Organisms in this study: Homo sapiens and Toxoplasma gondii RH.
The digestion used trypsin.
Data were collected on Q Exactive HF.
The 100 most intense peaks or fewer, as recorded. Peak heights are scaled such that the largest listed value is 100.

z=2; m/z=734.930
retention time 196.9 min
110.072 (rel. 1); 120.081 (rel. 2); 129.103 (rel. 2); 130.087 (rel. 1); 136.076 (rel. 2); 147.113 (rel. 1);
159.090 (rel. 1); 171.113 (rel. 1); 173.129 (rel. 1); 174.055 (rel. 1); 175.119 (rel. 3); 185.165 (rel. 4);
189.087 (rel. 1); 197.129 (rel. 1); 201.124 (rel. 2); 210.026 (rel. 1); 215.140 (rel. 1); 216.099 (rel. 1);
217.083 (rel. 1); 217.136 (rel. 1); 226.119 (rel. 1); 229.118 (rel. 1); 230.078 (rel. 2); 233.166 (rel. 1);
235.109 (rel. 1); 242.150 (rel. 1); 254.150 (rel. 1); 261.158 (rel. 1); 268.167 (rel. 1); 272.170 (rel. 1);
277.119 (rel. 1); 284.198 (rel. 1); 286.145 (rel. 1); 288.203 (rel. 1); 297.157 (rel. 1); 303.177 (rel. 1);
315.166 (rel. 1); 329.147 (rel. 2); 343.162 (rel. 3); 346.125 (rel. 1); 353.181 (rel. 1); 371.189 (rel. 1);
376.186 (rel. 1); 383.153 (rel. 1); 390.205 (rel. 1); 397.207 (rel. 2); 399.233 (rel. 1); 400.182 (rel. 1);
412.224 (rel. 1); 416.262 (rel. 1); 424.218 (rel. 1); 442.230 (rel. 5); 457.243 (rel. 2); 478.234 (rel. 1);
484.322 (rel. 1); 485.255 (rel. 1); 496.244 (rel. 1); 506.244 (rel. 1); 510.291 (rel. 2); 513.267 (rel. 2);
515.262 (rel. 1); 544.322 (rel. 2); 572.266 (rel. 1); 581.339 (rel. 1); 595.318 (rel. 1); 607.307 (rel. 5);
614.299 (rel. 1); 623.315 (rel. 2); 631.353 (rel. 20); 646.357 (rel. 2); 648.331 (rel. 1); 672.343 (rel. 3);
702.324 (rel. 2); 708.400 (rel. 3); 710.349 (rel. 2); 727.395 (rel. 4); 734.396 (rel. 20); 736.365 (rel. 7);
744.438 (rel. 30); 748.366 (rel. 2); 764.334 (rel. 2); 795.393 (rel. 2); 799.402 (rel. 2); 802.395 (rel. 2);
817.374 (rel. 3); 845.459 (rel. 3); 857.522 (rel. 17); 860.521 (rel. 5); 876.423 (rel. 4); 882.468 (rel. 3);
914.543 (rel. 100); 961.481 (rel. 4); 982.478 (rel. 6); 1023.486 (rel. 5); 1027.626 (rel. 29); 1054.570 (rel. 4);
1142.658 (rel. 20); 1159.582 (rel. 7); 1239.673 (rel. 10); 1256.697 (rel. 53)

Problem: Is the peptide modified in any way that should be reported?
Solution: Nope.

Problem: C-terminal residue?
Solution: Arginine, R.

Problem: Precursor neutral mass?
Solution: It comes to 1467.845 Da, via (m/z − 1.00728) × 2.

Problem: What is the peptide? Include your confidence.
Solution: LVNDLGLLSQLQR
Assignment confidence: 99%

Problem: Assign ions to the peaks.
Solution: y8 914.543, y11 1256.697, y6 744.438, y9 1027.626, y5 631.353, y10 1142.658, y7 857.522, y11-NH3 1239.673, b4 442.230, a2 185.165, b7-NH3 708.400, y1 175.119, int. NDL 343.162, int. SQLQ 457.243, y4 544.322, int. VND 329.147, int. ND 230.078, int. LS 201.124, y3 416.262, int. LS-CO 173.129, y3-NH3 399.233, y2 303.177, int. NDLG 400.182, int. QL 242.150, int. DL 229.118, b4-H2O 424.218, int. LGL 284.198, int. SQ 216.099, int. LG 171.113

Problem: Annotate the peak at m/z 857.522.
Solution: m/z: 857.522 | Ion: y7 | Description: the last 7 residues (LLSQLQR), charge 1+

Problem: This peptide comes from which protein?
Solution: Protoporphyrinogen oxidase (BN1205_020000, B9PIE2, Toxoplasma gondii), residues 252 to 264.